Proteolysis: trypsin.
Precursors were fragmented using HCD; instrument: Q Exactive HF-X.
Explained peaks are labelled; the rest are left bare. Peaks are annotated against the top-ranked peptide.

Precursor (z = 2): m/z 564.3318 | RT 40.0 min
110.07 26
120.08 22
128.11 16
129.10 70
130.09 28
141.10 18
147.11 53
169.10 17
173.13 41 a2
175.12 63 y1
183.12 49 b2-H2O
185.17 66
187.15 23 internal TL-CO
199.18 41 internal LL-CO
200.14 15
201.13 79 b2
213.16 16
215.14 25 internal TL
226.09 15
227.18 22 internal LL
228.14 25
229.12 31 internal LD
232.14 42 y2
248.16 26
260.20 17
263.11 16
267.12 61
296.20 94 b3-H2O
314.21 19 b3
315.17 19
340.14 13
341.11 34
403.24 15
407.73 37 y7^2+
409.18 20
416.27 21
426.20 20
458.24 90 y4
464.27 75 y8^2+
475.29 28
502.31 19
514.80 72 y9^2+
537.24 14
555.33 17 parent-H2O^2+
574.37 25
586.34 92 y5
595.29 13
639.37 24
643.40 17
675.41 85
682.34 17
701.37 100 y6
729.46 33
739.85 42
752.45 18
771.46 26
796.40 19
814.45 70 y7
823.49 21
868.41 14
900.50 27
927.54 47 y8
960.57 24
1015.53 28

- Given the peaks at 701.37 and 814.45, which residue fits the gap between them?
  Subtraction gives 113.08, which matches the residue mass of leucine or isoleucine (L/I) (113.08).

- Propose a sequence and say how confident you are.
  VTLLDKPEGR [firm, 99%]

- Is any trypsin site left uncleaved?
  No site was missed.

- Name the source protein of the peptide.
  Hypoxanthine phosphoribosyltransferase (hpt, A0A2R8A3C1, Carnobacterium divergens), residues 125 to 134; it is shared, with other genes numbering 1.